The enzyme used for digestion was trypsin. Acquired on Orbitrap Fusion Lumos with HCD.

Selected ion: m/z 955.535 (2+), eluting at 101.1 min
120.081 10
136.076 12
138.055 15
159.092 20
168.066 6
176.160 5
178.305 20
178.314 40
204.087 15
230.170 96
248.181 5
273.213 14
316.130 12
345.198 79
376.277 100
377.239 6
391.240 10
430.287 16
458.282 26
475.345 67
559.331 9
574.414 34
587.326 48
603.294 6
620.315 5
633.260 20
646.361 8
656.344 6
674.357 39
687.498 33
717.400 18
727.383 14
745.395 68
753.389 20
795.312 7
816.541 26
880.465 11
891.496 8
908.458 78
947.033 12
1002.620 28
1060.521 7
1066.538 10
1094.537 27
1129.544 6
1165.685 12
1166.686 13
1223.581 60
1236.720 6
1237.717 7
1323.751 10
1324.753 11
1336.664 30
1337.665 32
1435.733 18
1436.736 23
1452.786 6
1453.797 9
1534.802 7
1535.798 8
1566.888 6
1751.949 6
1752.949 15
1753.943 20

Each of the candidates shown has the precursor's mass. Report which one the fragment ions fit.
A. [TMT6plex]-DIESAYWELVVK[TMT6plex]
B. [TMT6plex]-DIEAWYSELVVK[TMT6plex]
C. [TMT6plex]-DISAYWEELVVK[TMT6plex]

A.

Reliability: confident
Interpreted peaks: Y immonium at 136.076 | W immonium at 159.092 | intact tag at 230.170 | WE internal at 316.130 | b1 at 345.198 | y1 at 376.277 | a2 at 430.287 | b2 at 458.282 | y2 at 475.345 | a3 at 559.331 | y3 at 574.414 | b3 at 587.326 | a4 at 646.361 | b4-H2O at 656.344 | b4 at 674.357 | y4 at 687.498 | a5 at 717.400 | b5-H2O at 727.383 | b5 at 745.395 | y5 at 816.541 | a6 at 880.465 | b6 at 908.458 | p-NH3^2 at 947.033 | y6 at 1002.620 | a7 at 1066.538 | b7 at 1094.537 | y7 at 1165.685 | y7 M+1 at 1166.686 | b8 at 1223.581 | y8 at 1236.720 | y8 M+1 at 1237.717 | y9 at 1323.751 | y9 M+1 at 1324.753 | b9 at 1336.664 | b9 M+1 at 1337.665 | b10 at 1435.733 | b10 M+1 at 1436.736 | y10 at 1452.786 | y10 M+1 at 1453.797 | b11 at 1534.802 | b11 M+1 at 1535.798